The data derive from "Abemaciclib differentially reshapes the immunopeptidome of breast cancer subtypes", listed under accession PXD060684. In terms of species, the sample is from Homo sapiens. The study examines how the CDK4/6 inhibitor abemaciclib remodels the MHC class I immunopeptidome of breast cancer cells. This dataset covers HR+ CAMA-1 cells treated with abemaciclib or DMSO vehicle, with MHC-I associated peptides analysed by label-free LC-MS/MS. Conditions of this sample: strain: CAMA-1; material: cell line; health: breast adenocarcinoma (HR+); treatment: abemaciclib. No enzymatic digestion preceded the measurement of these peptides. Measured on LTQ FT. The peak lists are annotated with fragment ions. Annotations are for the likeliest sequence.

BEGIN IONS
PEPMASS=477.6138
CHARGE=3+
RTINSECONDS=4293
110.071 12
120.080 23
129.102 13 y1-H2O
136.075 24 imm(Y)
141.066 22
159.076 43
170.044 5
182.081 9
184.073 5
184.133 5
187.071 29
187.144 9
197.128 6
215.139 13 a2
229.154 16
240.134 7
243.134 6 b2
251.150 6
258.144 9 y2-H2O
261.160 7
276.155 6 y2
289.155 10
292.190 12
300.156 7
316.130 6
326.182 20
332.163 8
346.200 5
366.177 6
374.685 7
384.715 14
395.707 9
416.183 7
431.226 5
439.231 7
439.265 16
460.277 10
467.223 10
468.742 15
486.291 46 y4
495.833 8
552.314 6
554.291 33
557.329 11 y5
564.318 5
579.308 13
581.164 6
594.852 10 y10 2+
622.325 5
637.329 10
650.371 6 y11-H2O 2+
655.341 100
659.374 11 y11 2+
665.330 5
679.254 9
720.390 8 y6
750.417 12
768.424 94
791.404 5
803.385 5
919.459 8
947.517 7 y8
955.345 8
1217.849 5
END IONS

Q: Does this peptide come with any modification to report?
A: No.

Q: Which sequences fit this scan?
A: IEKLLNYAPLEK, very strong, 99%
Probable co-eluting peptide: GELTDLHGL, charge 2, m/z 477.75; its peaks: b2 187.071, b3 300.156, y3 326.182, y4 439.265, y5 554.291, y6 655.341, y7 768.424